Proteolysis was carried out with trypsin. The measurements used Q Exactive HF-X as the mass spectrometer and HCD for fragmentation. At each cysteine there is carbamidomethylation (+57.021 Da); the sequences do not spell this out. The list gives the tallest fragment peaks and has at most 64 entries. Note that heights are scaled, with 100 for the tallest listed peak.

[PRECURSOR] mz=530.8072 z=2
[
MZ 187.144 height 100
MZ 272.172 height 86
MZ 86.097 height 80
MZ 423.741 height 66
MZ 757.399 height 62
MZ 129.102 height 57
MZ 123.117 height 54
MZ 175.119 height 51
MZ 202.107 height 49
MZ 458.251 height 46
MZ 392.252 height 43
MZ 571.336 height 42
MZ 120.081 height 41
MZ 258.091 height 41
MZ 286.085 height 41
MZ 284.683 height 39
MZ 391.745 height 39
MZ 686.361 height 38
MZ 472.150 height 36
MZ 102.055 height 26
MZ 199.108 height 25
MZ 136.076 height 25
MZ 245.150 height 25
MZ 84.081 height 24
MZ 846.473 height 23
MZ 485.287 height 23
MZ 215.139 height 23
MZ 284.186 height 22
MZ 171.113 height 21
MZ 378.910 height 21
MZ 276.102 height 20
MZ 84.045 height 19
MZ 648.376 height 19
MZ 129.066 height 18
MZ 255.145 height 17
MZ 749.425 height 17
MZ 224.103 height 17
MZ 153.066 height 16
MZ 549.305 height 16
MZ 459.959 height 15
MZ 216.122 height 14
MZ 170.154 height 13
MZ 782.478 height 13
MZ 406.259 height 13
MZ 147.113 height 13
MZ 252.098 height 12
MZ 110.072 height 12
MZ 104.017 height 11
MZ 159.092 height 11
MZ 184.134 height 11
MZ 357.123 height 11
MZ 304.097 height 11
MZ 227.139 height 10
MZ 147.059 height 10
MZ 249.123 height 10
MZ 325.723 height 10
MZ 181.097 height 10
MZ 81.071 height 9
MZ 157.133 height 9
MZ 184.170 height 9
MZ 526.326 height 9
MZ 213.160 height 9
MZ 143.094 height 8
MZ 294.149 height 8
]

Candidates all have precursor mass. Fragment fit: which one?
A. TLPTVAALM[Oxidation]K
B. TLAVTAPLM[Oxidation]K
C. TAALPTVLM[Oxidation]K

Answer: A
Count the b and y ions that match: 8 for A, 5 for B and 2 for C.

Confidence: high
Assignments: {"imm(K-NH3)": 84.081, "imm(L/I)": 86.097, "y1-H2O+": 129.102, "y1+": 147.113, "a2+": 187.144, "b2+": 215.139, "y2+": 294.149, "y8-CH4SO++": 391.745, "y8++": 423.741, "y5+": 549.305, "y6+": 648.376, "y7+": 749.425, "y8-CH4SO+": 782.478, "y8+": 846.473}